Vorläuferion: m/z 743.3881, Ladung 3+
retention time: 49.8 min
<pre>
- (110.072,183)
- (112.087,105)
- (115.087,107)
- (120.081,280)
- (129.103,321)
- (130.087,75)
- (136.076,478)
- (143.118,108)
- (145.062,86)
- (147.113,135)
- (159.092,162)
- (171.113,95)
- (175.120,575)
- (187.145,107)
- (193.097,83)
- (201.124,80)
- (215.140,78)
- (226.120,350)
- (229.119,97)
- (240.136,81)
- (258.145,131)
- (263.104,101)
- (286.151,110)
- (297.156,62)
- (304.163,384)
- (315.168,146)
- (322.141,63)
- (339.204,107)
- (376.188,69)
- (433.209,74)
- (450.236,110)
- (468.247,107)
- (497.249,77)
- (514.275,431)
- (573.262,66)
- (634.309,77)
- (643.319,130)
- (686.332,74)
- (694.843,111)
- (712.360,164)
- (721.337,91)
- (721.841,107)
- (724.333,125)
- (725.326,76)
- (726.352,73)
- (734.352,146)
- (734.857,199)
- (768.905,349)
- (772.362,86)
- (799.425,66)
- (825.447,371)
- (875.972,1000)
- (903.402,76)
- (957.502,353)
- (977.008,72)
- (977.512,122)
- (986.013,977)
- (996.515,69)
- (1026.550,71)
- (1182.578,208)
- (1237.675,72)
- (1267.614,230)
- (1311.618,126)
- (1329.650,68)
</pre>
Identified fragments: [(175.120, "y1+ +R"), (514.275, "y5+"), (643.319, "y6+ +E"), (772.362, "y7+ +E"), (903.402, "y8+ +M"), (1267.614, "y12+"), (634.309, "y12++"), (712.360, "y13++ +R"), (768.905, "y14++ +I"), (825.447, "y15++ +I"), (875.972, "y16++ +T"), (957.502, "y17++ +Y"), (986.013, "y18++ +G"), (145.062, "b2+ +SG"), (258.145, "b3+ +L"), (315.168, "b4+ +G"), (286.151, "y2-NH3+"), (497.249, "y5-NH3+"), (977.008, "y18-H2O++"), (240.136, "b3-H2O+"), (297.156, "b4-H2O+"), (143.118, "internal-GL-CO"), (171.113, "internal-GL"), (187.145, "internal-TI-CO"), (215.140, "internal-TI"), (322.141, "internal-GYT"), (112.087, "R-NH3 immonium"), (136.076, "Y immonium"), (977.512, "y18-H2O++ 13C")]
Peptide candidates:
1) SGLGYTIIRPGPLMEEPGGQR, probability 0.99
Chemical formula: C97H158N28O30S
Error: +0.2 ppm
Bonds covered: 13 of 20
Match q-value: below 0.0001
Order taken from the database: S1-G2, P10-L13, P17-Q20

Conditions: Enzymatic digestion was performed using trypsin. Fragmentation was done with HCD.